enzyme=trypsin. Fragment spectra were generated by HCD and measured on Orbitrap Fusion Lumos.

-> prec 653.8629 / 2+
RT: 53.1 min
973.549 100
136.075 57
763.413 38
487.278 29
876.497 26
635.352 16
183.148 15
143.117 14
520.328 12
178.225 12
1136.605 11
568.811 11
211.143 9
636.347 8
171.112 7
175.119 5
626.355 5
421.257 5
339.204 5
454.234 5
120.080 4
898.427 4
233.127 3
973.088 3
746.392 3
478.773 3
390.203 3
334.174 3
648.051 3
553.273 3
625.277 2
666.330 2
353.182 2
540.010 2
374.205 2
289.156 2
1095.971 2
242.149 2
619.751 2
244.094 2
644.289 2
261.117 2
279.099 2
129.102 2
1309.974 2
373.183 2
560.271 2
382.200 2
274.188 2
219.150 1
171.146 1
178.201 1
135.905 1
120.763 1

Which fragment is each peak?
175.12: y1; 274.19: y2; 421.26: y3; 520.33: y4; 635.35: y5; 763.41: y6; 876.50: y7; 973.55: y8; 487.28: y8^2; 1136.61: y9; 568.81: y9^2; 171.11: b2; 334.17: b3; 746.39: y6-NH3; 143.12: a2; 183.15: internal-PL-CO; 211.14: internal-PL; 242.15: internal-LQ; 244.09: internal-QD; 339.20: internal-PLQ; 374.21: internal-IYP; 454.23: internal-PLQD; 120.08: Imm-F; 136.08: Imm-Y

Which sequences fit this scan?
GIYPLQDVFVR (prob. 99%)

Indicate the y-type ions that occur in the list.
y1, y2, y3, y4, y5, y6, y7, y8 and y9.